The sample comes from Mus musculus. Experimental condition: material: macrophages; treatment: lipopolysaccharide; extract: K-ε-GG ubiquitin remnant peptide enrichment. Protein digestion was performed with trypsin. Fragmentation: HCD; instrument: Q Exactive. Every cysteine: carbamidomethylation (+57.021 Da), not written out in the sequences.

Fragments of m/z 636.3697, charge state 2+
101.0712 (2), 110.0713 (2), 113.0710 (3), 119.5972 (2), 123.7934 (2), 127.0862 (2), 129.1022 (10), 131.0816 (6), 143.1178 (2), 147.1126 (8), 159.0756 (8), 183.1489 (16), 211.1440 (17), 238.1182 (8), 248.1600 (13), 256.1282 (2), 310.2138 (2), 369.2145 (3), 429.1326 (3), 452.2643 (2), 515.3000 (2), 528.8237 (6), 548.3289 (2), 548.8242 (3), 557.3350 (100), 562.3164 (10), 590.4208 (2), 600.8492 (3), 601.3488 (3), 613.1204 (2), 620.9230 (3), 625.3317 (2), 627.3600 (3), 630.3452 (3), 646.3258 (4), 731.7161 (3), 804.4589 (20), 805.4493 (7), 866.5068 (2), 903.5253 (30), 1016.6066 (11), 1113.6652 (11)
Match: ASPLVK[GG]NSITK (very high, 99%)
PTMs: a diglycine remnant of ubiquitin on K6
Chemical formula: C55H98N16O18
Theoretical neutral mass: 1270.7245 Da
Precursor mass error: +0.3 ppm
Cleavages seen: 8 of 10
Source protein: Growth hormone-inducible transmembrane protein (Ghitm, Q91VC9)
Organism: Mus musculus
Observed mass: 1270.725 Da
Fragment assignments:
- 129.10: y1-H2O
- 131.08: a2
- 147.11: y1
- 159.08: b2
- 183.15: internal-PL-CO
- 211.14: internal-PL
- 238.12: b3-H2O
- 248.16: y2
- 256.13: b3
- 310.21: internal-PLV
- 369.21: b4
- 452.26: y7++
- 548.33: y9-H2O++
- 548.82: y9-NH3++
- 557.34: y9++
- 562.32: y5
- 600.85: y10++
- 601.35: y10++ 13C
- 627.36: p-H2O++
- 804.46: y6
- 903.53: y7
- 1016.61: y8
- 1113.67: y9